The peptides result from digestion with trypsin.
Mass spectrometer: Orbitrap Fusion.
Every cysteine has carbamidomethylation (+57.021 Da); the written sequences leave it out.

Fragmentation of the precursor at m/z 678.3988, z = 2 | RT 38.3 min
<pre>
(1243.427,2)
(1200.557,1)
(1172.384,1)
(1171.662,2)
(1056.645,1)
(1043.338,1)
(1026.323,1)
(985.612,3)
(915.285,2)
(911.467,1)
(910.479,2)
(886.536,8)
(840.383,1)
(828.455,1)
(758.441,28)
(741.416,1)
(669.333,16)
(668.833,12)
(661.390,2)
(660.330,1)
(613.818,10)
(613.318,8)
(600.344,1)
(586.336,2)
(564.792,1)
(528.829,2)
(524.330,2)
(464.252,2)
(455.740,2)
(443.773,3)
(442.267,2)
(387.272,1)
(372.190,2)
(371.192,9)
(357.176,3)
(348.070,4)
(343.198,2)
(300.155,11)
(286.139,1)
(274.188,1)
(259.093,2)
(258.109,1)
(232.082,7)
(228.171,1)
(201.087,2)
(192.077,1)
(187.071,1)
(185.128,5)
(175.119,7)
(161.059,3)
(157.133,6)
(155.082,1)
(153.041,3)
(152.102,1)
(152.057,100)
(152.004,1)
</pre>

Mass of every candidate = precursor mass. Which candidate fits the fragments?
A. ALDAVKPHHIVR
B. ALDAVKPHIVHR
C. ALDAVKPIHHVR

Answer A: ALDAVKPHHIVR. How many b and y ions match? 16 for A, 14 for B and 14 for C.

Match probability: 99%
Identified fragments:
175.119 → y1 +R
274.188 → y2 +V
387.272 → y3 +I
524.330 → y4 +H
661.390 → y5 +H
758.441 → y6 +P
886.536 → y7 +K
443.773 → y7²⁺
985.612 → y8 +V
1056.645 → y9 +A
528.829 → y9²⁺
1171.662 → y10 +D
586.336 → y10²⁺
185.128 → b2 +AL
300.155 → b3 +D
371.192 → b4 +A
741.416 → y6-NH3
157.133 → a2
343.198 → a4
286.139 → internal DAV